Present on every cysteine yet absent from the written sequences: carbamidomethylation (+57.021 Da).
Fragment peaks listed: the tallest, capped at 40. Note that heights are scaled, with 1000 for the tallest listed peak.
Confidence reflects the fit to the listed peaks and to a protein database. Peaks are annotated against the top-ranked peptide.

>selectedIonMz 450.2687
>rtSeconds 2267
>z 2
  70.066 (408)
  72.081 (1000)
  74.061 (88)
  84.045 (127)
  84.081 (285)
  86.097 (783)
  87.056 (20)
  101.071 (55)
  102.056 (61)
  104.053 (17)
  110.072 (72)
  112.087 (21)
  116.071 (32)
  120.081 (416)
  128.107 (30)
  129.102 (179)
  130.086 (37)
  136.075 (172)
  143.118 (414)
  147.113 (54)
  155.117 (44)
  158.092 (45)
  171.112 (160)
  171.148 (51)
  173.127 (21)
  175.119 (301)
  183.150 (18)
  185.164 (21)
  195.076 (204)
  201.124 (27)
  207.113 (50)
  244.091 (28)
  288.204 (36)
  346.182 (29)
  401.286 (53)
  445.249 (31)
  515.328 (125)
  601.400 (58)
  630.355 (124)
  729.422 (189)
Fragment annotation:
ion	m/z
y1 +R	175.119
y2 +L	288.204
y4 +QV	515.328
y5 +D	630.355
y6 +V	729.422
b2 +AV	171.112
y1-NH3	158.092
a2	143.118
int DQ	244.091
Imm-V	72.081
Imm-Q-NH3	84.045
Imm-L/I	86.097
Imm-Q	101.071
Imm-R-NH3	112.087
Top hit: AVVDQVLR (prob. 98%)
Calculated mass: 898.5236 Da; Precursor mass error: -0.9 ppm; Intensity explained: 58%; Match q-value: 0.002

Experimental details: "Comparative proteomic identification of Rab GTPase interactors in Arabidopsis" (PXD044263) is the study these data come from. The sample was sourced from Arabidopsis thaliana. Experimental condition: strain: Col-0; material: roots; treatment: naphthyl acetic acid; dose: 5 µM; time: 3 days after treatment (17 days growth); medium: 0.3x Murashige and Skoog, 1% sucrose, liquid; extract: anti-GFP co-immunoprecipitation of crosslinked microsomes. For digestion, trypsin was used. Mass spectrometer: Q Exactive.